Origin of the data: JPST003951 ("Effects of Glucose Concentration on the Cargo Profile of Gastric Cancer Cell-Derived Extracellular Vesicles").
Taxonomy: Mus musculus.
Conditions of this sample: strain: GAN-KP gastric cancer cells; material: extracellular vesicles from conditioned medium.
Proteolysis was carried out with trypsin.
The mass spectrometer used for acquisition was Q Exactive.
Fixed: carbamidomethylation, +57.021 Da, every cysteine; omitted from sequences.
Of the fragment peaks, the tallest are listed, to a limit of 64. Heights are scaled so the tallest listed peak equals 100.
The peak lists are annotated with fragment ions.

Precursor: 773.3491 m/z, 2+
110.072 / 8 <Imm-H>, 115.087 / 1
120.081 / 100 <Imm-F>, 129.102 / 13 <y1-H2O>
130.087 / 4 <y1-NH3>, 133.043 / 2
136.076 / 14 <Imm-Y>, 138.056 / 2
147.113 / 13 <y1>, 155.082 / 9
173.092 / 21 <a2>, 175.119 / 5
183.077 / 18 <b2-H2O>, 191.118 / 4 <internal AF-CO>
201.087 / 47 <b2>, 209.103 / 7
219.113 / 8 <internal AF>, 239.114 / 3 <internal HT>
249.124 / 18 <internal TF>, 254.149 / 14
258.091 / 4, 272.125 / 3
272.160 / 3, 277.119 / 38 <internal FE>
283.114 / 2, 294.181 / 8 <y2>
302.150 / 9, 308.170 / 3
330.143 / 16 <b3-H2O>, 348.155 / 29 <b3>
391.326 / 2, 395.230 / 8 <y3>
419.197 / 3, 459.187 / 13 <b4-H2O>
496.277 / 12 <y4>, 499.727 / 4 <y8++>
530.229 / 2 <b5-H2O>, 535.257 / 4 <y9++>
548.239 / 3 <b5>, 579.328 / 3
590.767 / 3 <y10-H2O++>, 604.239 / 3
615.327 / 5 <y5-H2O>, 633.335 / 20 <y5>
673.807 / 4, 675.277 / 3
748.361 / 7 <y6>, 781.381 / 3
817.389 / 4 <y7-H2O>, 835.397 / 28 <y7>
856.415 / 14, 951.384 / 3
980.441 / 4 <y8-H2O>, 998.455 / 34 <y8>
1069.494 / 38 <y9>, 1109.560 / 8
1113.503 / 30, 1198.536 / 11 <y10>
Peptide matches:
* EAFEAYSDHTTFK (prob. 99%)
PTMs: none
Precursor error: +3.4 ppm
Explained intensity: 80%
Source protein: Plexin-B2 (Plxnb2, B2RXS4)
Neutral mass: 1544.684 Da